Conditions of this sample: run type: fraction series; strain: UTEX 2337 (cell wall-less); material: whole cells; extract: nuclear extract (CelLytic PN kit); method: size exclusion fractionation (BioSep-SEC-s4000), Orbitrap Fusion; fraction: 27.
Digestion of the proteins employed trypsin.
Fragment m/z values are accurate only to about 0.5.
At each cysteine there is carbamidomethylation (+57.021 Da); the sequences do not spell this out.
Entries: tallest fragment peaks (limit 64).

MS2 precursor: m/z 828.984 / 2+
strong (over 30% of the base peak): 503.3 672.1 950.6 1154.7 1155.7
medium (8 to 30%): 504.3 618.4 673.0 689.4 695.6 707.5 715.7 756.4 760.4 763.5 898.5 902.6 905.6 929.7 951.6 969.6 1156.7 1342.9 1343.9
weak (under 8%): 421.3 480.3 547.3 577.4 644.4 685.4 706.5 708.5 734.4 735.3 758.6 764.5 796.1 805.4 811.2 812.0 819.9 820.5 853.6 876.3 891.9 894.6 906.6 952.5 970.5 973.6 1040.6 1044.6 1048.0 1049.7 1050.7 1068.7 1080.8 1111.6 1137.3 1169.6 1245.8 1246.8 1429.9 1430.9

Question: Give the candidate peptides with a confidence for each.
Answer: KVSPPVVPGWGPLPAR
Estimated probability: 99%
Could also be: none found

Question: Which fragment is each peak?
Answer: 672.1 [y13^2+]; 950.6 [y9]; 951.6 [y9 iso1]; 689.4 [b7-18]; 707.5 [b7]; 715.7 [y14^2+]; 1342.9 [y13]; 1245.8 [y12]; 1049.7 [y10]; 1430.9 [y14 iso1]; 1429.9 [y14]; 708.5 [b7 iso1]; 853.6 [y8]

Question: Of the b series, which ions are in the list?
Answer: b7.

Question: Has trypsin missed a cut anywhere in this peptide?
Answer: 1 altogether: after K1.

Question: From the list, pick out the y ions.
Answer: y8, y9, y10, y12, y13 and y14.

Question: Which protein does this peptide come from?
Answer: Peptidase M11 gametolysin domain-containing protein (CHLRE_03g144564v5, A8J363), residues 606 to 621.